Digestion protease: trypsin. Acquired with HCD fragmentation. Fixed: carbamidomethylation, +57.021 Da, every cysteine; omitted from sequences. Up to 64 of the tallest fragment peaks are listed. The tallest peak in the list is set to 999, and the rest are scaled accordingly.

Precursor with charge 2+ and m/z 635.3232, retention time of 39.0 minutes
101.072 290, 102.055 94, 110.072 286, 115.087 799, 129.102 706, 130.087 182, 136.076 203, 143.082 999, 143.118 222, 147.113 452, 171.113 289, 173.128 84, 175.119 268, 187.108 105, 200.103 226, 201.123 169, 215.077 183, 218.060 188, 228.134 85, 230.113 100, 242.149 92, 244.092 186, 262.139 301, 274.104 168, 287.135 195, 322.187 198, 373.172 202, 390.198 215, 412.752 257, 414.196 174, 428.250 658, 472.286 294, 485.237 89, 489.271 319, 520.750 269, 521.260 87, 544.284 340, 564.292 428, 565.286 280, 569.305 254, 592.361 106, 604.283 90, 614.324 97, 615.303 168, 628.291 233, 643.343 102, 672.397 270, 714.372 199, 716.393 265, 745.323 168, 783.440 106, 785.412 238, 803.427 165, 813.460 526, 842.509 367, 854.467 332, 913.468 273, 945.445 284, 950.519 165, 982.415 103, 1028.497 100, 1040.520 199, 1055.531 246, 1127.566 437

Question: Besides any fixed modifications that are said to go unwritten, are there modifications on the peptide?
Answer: Yes. Mods: carbamylation on the N-terminus.

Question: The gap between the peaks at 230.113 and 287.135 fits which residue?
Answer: Observed 57.022, residue mass 57.021, matched to glycine (G).

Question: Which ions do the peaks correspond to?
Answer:
147.113	y1 +K
569.305	y5
783.440	y7 +TI
854.467	y8 +A
1127.566	y11 +SGE
564.292	y11(2+)
143.082	b1 +(carb)-V
230.113	b2 +S
287.135	b3 +G
129.102	y1-H2O
130.087	y1-NH3
115.087	a1
274.104	int. SGE
102.055	imm(E)
110.072	imm(H)

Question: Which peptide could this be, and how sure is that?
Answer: (carb)-VSGEATIGHVEK - 0.99

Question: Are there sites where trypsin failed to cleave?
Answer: None present.

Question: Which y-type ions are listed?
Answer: y1, y5, y7, y8 and y11.

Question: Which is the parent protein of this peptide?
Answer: Polycomb group RING finger protein 6 (PCGF6, Q9BYE7), residues 279 to 290.